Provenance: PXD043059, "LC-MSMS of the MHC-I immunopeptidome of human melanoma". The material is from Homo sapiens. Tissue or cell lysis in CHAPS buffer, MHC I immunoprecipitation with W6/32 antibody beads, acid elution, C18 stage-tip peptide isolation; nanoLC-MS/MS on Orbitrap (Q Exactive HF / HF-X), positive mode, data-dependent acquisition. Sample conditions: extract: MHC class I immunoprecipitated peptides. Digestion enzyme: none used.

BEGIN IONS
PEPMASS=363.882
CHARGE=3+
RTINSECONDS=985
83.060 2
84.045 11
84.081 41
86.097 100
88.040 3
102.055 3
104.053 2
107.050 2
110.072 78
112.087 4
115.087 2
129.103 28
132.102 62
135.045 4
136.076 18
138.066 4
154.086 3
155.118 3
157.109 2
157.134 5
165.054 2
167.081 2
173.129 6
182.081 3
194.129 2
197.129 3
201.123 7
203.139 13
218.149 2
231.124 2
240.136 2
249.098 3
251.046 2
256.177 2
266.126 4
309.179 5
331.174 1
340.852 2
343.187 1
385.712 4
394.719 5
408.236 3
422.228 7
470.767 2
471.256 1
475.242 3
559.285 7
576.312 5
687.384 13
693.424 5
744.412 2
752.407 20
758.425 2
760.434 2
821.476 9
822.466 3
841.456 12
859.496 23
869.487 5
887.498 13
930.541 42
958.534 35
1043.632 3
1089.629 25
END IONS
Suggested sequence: HQRHKTVAL - 99%
Modified residues: none | Molecular formula: C47H80N18O12 | Bond coverage: 7 of 8 | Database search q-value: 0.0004 | Protein match: Structural maintenance of chromosomes protein 1A (SMC1A, Q14683) | Location: 633-641 | Protein's organism: Homo sapiens
Peak labels: 84.05 imm(Q-NH3), 84.08 imm(K-NH3), 86.10 imm(L/I), 110.07 imm(H), 112.09 imm(R-NH3), 132.10 y1+, 173.13 int(TV-CO), 201.12 int(TV), 203.14 y2+, 249.10 b2-NH3+, 266.13 b2+, 385.71 b6-H2O++, 394.72 b6++, 422.23 b3+, 470.77 b8-H2O++, 471.26 b8-NH3++, 559.29 b4+, 687.38 b5+, 869.49 b7-H2O+, 887.50 b7+, 930.54 a8+, 958.53 b8+, 1089.63 p+